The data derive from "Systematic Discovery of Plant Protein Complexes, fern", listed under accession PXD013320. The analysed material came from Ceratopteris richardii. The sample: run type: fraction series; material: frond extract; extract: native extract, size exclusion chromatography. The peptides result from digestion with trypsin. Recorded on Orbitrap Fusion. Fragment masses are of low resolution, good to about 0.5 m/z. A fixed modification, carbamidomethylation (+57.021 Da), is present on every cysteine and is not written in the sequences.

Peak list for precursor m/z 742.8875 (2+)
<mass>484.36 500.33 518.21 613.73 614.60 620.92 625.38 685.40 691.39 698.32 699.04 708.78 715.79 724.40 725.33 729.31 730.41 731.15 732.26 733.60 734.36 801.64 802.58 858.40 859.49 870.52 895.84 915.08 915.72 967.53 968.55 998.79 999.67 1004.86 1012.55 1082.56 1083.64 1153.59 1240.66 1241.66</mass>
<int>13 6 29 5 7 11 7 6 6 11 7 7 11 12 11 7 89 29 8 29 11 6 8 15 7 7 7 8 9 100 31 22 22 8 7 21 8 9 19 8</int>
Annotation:
870.52: y8+
967.53: y9+
484.36: y9++
1082.56: y10+
1153.59: y11+
1240.66: y12+
620.92: y12++
518.21: b5+
500.33: b5-H2O+
968.55: y9+ 13C
1083.64: y10+ 13C
1241.66: y12+ 13C
Top hit: IMSADPPDVVEALK - 0.90
Formula: C65H109N15O22S; Monoisotopic mass: 1483.7592 Da; Intensity explained: 41%; Bond coverage: 5 of 13; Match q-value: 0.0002; Protein match: assimilatory sulfite reductase (ferredoxin) (KP509_16G077400, A0A8T2T4Q0); Stretches of unproven order: I1-M2, P7-K14